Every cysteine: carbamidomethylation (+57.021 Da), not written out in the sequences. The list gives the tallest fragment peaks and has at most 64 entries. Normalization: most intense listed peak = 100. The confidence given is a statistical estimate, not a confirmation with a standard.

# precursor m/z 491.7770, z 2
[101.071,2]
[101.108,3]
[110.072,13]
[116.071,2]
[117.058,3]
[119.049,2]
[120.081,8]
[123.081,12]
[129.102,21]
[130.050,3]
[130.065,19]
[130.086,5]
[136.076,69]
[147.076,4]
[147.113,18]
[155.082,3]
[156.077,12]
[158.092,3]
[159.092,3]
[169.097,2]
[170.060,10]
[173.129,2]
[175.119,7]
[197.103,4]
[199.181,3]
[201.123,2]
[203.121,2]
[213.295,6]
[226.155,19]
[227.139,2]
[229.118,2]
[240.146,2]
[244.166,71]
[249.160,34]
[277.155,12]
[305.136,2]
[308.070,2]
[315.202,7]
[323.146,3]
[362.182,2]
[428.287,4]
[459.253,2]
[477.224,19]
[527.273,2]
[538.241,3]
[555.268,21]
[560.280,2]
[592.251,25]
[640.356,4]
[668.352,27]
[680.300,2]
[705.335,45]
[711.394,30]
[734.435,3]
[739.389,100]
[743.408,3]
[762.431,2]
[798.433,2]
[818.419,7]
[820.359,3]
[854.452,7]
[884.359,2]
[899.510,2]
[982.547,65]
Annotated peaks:
147.113	y1
244.166	y2
315.202	y3
428.287	y4
743.408	y6
899.510	y7
240.146	b2
555.268	b4
668.352	b5
739.389	b6
129.102	y1-H2O
130.086	y1-NH3
226.155	y2-H2O
227.139	y2-NH3
538.241	b4-NH3
527.273	a4
640.356	a5
711.394	a6
982.547	precursor
101.108	imm. K
159.092	imm. W
Proposed peptides:
#1 [+26.0157]-GRWELAPK, 60%

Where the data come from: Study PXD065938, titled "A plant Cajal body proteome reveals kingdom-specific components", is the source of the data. organism=Nicotiana benthamiana. The study isolates plant Cajal bodies from Nicotiana benthamiana leaves by fluorescence-activated nuclei and particle sorting of coilin-GFP-labelled particles and profiles them by label-free proteomics against nuclear input and negative-control samples. TurboID proximity labelling with Cajal body proteins as baits, against free TurboID, complements the isolated proteome. The deposited runs are search-engine peak list partitions, each pooling spectra from all samples of one experiment. Sample conditions: material: leaf; extract: streptavidin-enriched biotinylated proteins; treatment: biotin labelling; method: Q Exactive HF, top7; pooled peak list. The proteins underwent trypsin digestion. Where isotope peaks gave a fragment's charge, it was converted to its singly charged m/z.